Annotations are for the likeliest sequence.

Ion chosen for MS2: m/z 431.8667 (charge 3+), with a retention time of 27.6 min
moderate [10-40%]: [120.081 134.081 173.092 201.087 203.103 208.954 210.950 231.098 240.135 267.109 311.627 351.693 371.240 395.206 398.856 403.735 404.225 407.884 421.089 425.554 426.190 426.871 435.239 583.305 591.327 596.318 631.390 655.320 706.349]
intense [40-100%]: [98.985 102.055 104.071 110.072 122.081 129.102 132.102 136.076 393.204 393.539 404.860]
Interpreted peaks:
y1 +L	132.102
y3 +M(ox)R	435.239
y5 +GY	655.320
b3 +KEH	395.206
y3-CH4SO	371.240
y5-CH4SO	591.327
y6-CH4SO	706.349
b2-H2O	240.135
b5-NH3(2+)	311.627
prec-NH3(3+)	426.190
E immonium	102.055
H immonium	110.072
Y immonium	136.076
Rank 1: KEHEDGYM(ox)RL
Assignment confidence: 90%
PTMs: oxidation on M8; Error: -2.8 ppm; Bond coverage: 4 of 9; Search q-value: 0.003; Taxon: Homo sapiens; Observed mass: 1292.578 Da; Residues whose order the peaks leave open: K1-H3, E4-D5, G6-Y7, M8-R9

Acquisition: The analysed material came from Homo sapiens. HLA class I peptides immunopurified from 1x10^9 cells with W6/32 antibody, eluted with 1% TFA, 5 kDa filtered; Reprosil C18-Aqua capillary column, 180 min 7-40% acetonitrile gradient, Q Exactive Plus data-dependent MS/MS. Conditions of this sample: strain: HMy2.C1R transfected with HLA-B*40:02; material: B lymphoblastoid cells; extract: HLA class I-bound peptides (W6/32 immunoaffinity, acid elution). The peptides went into the measurement without being digested by a protease. Fragmentation | HCD.